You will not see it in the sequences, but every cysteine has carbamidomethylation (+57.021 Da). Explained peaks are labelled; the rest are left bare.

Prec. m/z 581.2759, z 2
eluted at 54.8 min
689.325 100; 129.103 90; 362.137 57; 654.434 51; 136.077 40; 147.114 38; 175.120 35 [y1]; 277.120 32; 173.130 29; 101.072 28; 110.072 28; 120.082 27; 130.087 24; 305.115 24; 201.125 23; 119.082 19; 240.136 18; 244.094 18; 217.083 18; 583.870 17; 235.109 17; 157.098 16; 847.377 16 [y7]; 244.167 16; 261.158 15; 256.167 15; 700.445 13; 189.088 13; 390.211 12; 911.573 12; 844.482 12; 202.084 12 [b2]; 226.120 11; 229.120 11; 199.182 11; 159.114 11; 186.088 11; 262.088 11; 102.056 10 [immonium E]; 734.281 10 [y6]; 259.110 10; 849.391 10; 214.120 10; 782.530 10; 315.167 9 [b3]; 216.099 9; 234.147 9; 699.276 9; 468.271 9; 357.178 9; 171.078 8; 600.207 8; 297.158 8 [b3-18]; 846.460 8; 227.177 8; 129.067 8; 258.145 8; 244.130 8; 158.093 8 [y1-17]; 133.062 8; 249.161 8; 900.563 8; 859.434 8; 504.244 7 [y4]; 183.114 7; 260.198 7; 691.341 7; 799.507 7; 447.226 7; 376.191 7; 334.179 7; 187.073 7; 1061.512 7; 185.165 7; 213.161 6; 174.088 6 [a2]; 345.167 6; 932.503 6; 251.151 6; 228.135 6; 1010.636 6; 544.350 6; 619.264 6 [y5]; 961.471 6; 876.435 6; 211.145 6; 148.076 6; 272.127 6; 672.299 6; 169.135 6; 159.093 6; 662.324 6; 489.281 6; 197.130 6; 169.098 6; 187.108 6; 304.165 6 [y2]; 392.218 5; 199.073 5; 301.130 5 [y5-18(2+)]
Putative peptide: NSIIDDAEER [probable, 90%]
Modified residues: none; Theoretical neutral mass: 1160.5309 Da; Precursor error: +5.4 ppm; Share of listed intensity explained: 10%; Cleavages seen: 7 of 9; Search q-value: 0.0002; From protein: Arf family guanine nucleotide exchange factor (SEC7, Q5ANF9); Protein positions: 1618-1627; Measured neutral mass: 1160.537 Da

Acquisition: Origin (species): Candida albicans. Sample details: material: isolated mitochondria; extract: FASP trypsin digest. The enzyme used for digestion was trypsin. Acquired on LTQ Orbitrap Elite with HCD.